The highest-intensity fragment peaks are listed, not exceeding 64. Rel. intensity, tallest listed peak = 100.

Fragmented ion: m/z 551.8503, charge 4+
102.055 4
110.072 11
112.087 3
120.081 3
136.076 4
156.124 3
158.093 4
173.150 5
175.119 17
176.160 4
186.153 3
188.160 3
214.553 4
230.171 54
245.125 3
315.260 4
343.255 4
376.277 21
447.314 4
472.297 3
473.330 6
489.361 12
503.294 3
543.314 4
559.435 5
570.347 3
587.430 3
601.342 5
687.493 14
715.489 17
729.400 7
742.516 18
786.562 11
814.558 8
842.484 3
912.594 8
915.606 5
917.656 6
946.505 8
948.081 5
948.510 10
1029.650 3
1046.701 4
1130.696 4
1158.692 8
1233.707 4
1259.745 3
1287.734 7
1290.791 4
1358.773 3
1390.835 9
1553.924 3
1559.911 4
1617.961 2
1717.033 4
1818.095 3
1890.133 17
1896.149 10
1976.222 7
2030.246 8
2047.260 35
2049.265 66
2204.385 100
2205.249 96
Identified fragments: 376.28 (y_1), 489.36 (y_2), 917.66 (y_4), 1046.70 (y_5), 1390.84 (y_9), 1617.96 (y_12), 587.43 (b_1), 715.49 (b_3), 814.56 (b_4), 915.61 (b_5), 1029.65 (b_7), 1158.69 (b_8), 1287.73 (b_9), 1358.77 (b_10), 559.44 (a_1), 687.49 (a_3), 786.56 (a_4), 1130.70 (a_8), 1259.75 (a_9), 2204.39 (precursor), 102.06 (E immonium), 230.17 (tag ion)
First choice: [TMT6plex]-K[TMT6plex]GAVTGGEEAK[TMT6plex]LK[TMT6plex]
Estimated probability: 99%
PTMs: a TMT 6/10/11-plex tag on the N-terminus, a TMT 6/10/11-plex tag on K1, a TMT 6/10/11-plex tag on K11 and a TMT 6/10/11-plex tag on K13
Chemical formula: C87[13C]16H178N20[15N]4O27
Calculated monoisotopic mass: 2203.3711 Da
Precursor mass error: +0.4 ppm
Cleavages seen: 10 of 12
Species: Homo sapiens

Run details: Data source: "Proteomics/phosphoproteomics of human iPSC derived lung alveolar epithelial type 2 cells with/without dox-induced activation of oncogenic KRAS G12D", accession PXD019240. The sample was sourced from Homo sapiens. Proteolytic enzyme: trypsin. Tandem mass spectra were obtained on Q Exactive HF-X. Multiply charged fragments may be listed at their singly charged m/z, since the data were charge-deconvoluted.